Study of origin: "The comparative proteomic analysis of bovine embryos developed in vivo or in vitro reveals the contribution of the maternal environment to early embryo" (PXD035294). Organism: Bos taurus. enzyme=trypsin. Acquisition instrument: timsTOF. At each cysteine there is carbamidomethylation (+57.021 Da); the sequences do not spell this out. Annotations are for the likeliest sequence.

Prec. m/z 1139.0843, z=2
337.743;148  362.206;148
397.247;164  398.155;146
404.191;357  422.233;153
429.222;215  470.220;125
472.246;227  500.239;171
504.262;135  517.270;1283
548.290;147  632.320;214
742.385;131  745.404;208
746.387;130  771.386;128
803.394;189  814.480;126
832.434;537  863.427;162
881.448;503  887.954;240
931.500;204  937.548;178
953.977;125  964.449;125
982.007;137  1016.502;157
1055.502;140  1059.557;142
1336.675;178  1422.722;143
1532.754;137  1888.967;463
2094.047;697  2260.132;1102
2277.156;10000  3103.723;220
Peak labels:
| m/z | ion |
|---|---|
| 500.239 | b5-NH3 |
| 504.262 | y4 |
| 517.270 | b5 |
| 632.320 | y5 |
| 742.385 | b7 |
| 745.404 | y6 |
| 832.434 | y7 |
| 931.500 | y8 |
| 1059.557 | y9 |
| 1422.722 | y12 |
| 1532.754 | b14 |
| 1888.967 | y16 |
| 2277.156 | parent |
Shortlist:
- AIGFQPQLSEFQVSLQDLEK: confident, 99%
Calculated monoisotopic mass: 2276.1689 Da; Share of listed intensity explained: 68%; Cleavages seen: 10 of 19; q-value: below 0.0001; Protein match: Nuclease EXOG, mitochondrial (EXOG, E1BAZ9); Location: 255-274; Organism: Bos taurus; Observed mass: 2276.154 Da; Residues the ladder does not order: A1-F4, P6-Q7, S9-F11, D17-K20